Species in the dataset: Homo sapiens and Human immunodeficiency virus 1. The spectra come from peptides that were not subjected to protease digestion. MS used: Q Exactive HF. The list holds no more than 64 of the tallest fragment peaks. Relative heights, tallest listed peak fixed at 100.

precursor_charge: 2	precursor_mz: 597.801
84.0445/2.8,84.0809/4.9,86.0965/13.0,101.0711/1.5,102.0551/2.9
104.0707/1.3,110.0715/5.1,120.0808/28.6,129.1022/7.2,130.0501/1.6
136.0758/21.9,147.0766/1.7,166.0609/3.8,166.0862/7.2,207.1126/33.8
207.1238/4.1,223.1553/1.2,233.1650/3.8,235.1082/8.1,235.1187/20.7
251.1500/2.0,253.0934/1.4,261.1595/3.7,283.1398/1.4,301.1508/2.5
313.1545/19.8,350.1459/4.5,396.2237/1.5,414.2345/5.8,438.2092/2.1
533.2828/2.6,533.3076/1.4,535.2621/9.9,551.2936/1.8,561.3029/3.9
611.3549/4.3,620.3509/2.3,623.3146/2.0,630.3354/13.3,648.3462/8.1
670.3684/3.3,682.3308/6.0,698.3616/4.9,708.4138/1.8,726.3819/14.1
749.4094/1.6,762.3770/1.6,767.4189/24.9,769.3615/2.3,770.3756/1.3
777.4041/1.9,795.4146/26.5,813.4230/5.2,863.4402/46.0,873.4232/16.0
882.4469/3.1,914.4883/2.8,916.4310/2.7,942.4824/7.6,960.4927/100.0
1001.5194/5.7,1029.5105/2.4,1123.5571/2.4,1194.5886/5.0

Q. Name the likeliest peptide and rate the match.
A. AYPHDGKIFF [0.99]

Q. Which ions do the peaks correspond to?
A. 84.0809 is imm(K-NH3) | 86.0965 is imm(L/I) | 110.0715 is imm(H) | 120.0808 is imm(F) | 136.0758 is imm(Y) | 166.0862 is y(1) | 207.1126 is a(2) | 207.1238 is int. PH-CO | 233.1650 is int. IF-CO | 235.1082 is b(2) | 235.1187 is int. PH | 253.0934 is int. HD | 261.1595 is int. IF | 301.1508 is int. DGK | 313.1545 is y(2) | 350.1459 is int. PHD | 414.2345 is int. DGKI | 438.2092 is int. HDGK | 535.2621 is int. PHDGK | 611.3549 is y(5) | 648.3462 is int. PHDGKI | 726.3819 is y(6) | 769.3615 is b(7) | 863.4402 is y(7) | 882.4469 is b(8) | 942.4824 is y(8)-H2O | 960.4927 is y(8) | 1001.5194 is a(9) | 1029.5105 is b(9) | 1123.5571 is y(9) | 1194.5886 is precursor

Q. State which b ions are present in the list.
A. b2, b7, b8 and b9.

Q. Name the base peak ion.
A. The ion y(8) gives the peak at m/z 960.4927; it corresponds to the last 8 residues (PHDGKIFF), charge 1+.

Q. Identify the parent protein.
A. PR domain zinc finger protein 4 (PRDM4, Q9UKN5, Homo sapiens), residues 503 to 512.

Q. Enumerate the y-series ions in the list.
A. y1, y2, y5, y6, y7, y8 and y9.